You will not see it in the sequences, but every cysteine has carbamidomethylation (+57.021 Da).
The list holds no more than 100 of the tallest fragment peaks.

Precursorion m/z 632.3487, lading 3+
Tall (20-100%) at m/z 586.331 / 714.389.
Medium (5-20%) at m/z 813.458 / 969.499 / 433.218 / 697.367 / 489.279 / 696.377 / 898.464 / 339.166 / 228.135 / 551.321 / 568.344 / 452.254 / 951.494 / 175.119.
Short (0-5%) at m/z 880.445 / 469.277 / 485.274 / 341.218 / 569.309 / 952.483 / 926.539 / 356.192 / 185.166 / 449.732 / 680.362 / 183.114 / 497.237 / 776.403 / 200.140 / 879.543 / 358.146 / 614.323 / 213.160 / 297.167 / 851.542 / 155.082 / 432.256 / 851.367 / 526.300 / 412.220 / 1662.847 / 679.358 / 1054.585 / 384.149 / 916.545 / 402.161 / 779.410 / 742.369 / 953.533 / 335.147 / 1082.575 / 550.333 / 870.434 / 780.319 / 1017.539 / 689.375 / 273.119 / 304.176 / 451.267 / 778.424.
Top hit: AKVADAE[+14.0157]AGAAIPELEGIR - very low, 30%; else AKVAD[+14.0157]AEAGAAIPELEGIR - very low, 5%; else other - medium, 65%
The fragments leave the site open.
Neutral mass: 1894.024 Da
Peaks accounted for under the best match: 175.119 -> y1, 183.114 -> b2-NH3, 200.140 -> b2, 449.732 -> b10++, 485.274 -> b5, 526.300 -> y10-NH3++, 697.367 -> y14-NH3++, 813.458 -> y7, 880.445 -> b10-H2O, 898.464 -> b10, 926.539 -> y8, 951.494 -> b11-H2O, 952.483 -> b11-NH3, 969.499 -> b11, 1054.585 -> a12, 1082.575 -> b12

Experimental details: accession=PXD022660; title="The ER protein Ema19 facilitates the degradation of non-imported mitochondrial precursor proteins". The study's record names Chlamydomonas reinhardtii and Saccharomyces cerevisiae. Recorded for this sample: material: cell lysate; medium: full medium with 2% glucose; extract: GFP-Trap co-immunoprecipitation, on-bead tryptic digest. Proteolysis: trypsin. Acquisition was done on Q Exactive HF. The software merged each recognised isotope cluster into one peak at charge 1.